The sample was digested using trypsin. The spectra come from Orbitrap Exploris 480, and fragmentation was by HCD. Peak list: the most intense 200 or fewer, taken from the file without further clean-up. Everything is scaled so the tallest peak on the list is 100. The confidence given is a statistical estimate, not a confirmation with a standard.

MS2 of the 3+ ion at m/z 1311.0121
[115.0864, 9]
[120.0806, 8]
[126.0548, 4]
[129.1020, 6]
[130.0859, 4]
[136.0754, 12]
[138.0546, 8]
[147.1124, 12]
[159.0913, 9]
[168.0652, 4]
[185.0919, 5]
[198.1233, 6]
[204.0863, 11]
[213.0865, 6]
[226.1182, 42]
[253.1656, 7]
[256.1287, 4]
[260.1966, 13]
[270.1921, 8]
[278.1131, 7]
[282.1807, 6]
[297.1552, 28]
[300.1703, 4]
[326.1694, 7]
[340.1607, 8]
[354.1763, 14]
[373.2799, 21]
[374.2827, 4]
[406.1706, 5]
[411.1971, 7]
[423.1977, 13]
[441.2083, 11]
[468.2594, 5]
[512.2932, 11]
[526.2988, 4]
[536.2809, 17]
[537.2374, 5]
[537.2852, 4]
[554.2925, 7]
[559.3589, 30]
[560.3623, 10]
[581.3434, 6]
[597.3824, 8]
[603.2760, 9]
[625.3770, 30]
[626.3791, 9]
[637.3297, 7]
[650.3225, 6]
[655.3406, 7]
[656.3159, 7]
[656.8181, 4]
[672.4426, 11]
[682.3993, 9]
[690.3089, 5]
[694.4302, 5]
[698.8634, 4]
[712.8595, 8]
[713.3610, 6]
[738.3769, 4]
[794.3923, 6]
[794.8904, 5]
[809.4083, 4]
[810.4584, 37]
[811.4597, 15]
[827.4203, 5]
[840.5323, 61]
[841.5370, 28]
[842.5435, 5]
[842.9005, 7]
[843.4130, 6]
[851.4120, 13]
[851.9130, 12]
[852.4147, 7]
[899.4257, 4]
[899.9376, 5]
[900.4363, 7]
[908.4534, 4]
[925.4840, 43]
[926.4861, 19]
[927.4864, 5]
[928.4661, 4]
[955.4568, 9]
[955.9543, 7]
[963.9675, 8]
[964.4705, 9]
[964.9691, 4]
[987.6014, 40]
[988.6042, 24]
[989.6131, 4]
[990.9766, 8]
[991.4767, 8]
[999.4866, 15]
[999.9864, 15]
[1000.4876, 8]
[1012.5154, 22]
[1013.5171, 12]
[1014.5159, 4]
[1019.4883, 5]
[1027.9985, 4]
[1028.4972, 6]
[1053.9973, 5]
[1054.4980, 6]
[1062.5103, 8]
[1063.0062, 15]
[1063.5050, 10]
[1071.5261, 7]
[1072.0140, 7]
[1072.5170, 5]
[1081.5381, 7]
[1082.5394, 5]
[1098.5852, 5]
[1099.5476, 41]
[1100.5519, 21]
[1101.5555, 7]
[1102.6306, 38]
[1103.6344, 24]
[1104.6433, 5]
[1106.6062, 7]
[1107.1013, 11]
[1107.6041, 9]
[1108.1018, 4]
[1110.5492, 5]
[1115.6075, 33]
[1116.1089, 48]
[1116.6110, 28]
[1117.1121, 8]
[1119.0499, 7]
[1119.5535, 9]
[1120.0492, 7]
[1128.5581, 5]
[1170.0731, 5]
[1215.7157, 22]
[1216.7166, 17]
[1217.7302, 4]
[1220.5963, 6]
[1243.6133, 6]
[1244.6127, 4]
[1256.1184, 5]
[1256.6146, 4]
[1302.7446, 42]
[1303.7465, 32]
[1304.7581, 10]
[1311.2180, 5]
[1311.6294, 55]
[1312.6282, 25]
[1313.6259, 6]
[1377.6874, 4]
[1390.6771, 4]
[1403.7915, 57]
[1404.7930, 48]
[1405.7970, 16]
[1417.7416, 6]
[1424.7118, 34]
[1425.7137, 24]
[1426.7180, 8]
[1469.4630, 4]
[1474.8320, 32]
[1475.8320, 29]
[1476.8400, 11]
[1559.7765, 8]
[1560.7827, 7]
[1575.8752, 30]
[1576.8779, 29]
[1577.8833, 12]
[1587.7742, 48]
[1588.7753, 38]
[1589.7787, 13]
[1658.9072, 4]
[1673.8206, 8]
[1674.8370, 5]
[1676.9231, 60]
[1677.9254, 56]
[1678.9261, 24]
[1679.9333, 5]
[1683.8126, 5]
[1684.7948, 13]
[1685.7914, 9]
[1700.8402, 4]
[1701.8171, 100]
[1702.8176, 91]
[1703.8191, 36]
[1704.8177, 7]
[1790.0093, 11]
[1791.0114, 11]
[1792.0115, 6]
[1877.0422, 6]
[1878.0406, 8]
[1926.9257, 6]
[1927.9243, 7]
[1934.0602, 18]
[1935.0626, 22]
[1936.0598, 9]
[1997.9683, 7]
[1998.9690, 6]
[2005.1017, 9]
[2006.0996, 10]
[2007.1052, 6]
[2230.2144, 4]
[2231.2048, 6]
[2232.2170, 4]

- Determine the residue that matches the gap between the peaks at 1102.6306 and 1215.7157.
  The separation is 113.0851, consistent with leucine or isoleucine (L/I) at residue mass 113.0841.

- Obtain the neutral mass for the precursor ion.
  M = (m/z − 1.00728) × 3 = 3930.014 Da.

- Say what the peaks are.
  y1 +K 147.1124 | y2 +L 260.1966 | y3 +L 373.2799 | y4 +W 559.3589 | y5 +L 672.4426 | y7 +PA 840.5323 | y8 +F 987.6014 | y9 +D 1102.6306 | y10 +L 1215.7157 | y11 +S 1302.7446 | y12 +T 1403.7915 | y13 +A 1474.8320 | y14 +T 1575.8752 | y15 +T 1676.9231 | y16 +I 1790.0093 | y17 +S 1877.0422 | y18 +G 1934.0602 | y19 +A 2005.1017 | y21 +PQ 2230.2144 | y21^2+ 1115.6075 | b2 +LR 270.1921 | b4 +QN 512.2932 | b5 +I 625.3770 | b6 +G 682.3993 | b7 +Q 810.4584 | b8 +N[Deamidated] 925.4840 | b9 +S 1012.5154 | b10 +S 1099.5476 | b12^2+ +PD 656.3159 | b13 +I 1424.7118 | b13^2+ 712.8595 | b14 +Y 1587.7742 | b14^2+ 794.3923 | b15 +N 1701.8171 | b15^2+ 851.4120 | b16^2+ +P 899.9376 | b17 +Q 1926.9257 | b17^2+ 963.9675 | b18 +A 1997.9683 | b18^2+ 999.4866 | b19^2+ +G 1027.9985 | y1-H2O 129.1020 | y1-NH3 130.0859 | y15-H2O 1658.9072 | y21-H2O^2+ 1106.6062 | y21-NH3^2+ 1107.1013 | b2-NH3 253.1656 | b8-NH3 908.4534 | b10-H2O 1081.5381 | b15-H2O 1683.8126 | b15-NH3 1684.7948 | b15-NH3^2+ 842.9005 | b17-NH3^2+ 955.4568 | b18-NH3^2+ 990.9766 | b19-NH3^2+ 1019.4883 | b20-H2O^2+ 1062.5103 | b20-NH3^2+ 1063.0062 | b21-H2O^2+ 1119.0499 | b22-NH3^2+ 1170.0731 | b23-NH3^2+ 1220.5963 | b24-NH3^2+ 1256.1184 | a5 597.3824 | a14 1559.7765 | a15 1673.8206 | int SP 185.0919 | int PQ-CO 198.1233 | int PD 213.0865 | int PQ 226.1182 | int YN 278.1131 | int PAL 282.1807 | int PQA 297.1552 | int LW 300.1703 | int PDI 326.1694 | int NPQ 340.1607 | int PQAG 354.1763 | int NPQA 411.1971 | int PQAGS 441.2083 | int PALW 468.2594 | int PQAGSI 554.2925 | int PALWL 581.3434 | int PDIYN 603.2760 | int PALWLL 694.4302 | immonium F 120.0806 | immonium Y 136.0754 | immonium W 159.0913 | y3 isotope 374.2827 | y4 isotope 560.3623 | b5 isotope 626.3791 | b12^2+ isotope 656.8181 | b13^2+ isotope 713.3610 | b14^2+ isotope 794.8904 | b7 isotope 811.4597 | y7 isotope 841.5370 | y7 2nd isotope 842.5435 | b15^2+ isotope 851.9130 | b15^2+ 2nd isotope 852.4147 | b16^2+ isotope 900.4363 | b8 isotope 926.4861 | b8 2nd isotope 927.4864 | b17-NH3^2+ isotope 955.9543 | b17^2+ isotope 964.4705 | b17^2+ 2nd isotope 964.9691 | y8 isotope 988.6042 | y8 2nd isotope 989.6131 | b18-NH3^2+ isotope 991.4767 | b18^2+ isotope 999.9864 | b18^2+ 2nd isotope 1000.4876 | b9 isotope 1013.5171 | b9 2nd isotope 1014.5159 | b19^2+ isotope 1028.4972 | b20-NH3^2+ isotope 1063.5050 | b10-H2O isotope 1082.5394 | b10 isotope 1100.5519 | b10 2nd isotope 1101.5555 | y9 isotope 1103.6344 | y9 2nd isotope 1104.6433 | y21-NH3^2+ isotope 1107.6041 | y21-NH3^2+ 2nd isotope 1108.1018 | y21^2+ isotope 1116.1089 | y21^2+ 2nd isotope 1116.6110 | y21^2+ 3rd isotope 1117.1121 | b21-H2O^2+ isotope 1119.5535 | b21-H2O^2+ 2nd isotope 1120.0492 | y10 isotope 1216.7166 | y10 2nd isotope 1217.7302 | b24-NH3^2+ isotope 1256.6146 | y11 isotope 1303.7465 | y11 2nd isotope 1304.7581 | y12 isotope 1404.7930 | y12 2nd isotope 1405.7970 | b13 isotope 1425.7137 | b13 2nd isotope 1426.7180 | y13 isotope 1475.8320 | y13 2nd isotope 1476.8400 | a14 isotope 1560.7827 | y14 isotope 1576.8779 | y14 2nd isotope 1577.8833 | b14 isotope 1588.7753 | b14 2nd isotope 1589.7787 | a15 isotope 1674.8370 | y15 isotope 1677.9254 | y15 2nd isotope 1678.9261 | y15 3rd isotope 1679.9333 | b15-NH3 isotope 1685.7914 | b15 isotope 1702.8176 | b15 2nd isotope 1703.8191 | b15 3rd isotope 1704.8177 | y16 isotope 1791.0114 | y16 2nd isotope 1792.0115 | y17 isotope 1878.0406 | b17 isotope 1927.9243 | y18 isotope 1935.0626 | y18 2nd isotope 1936.0598 | b18 isotope 1998.9690 | y19 isotope 2006.0996 | y19 2nd isotope 2007.1052 | y21 isotope 2231.2048 | y21 2nd isotope 2232.2170

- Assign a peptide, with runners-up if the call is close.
  1. LRQNIGQN[Deamidated]SSPDIYNPQAGSITTATSLDFPALWLLK	confident

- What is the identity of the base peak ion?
  The signal at m/z 1701.8171 is annotated b15: the first 15 residues (LRQNIGQNSSPDIYN), charge 1+.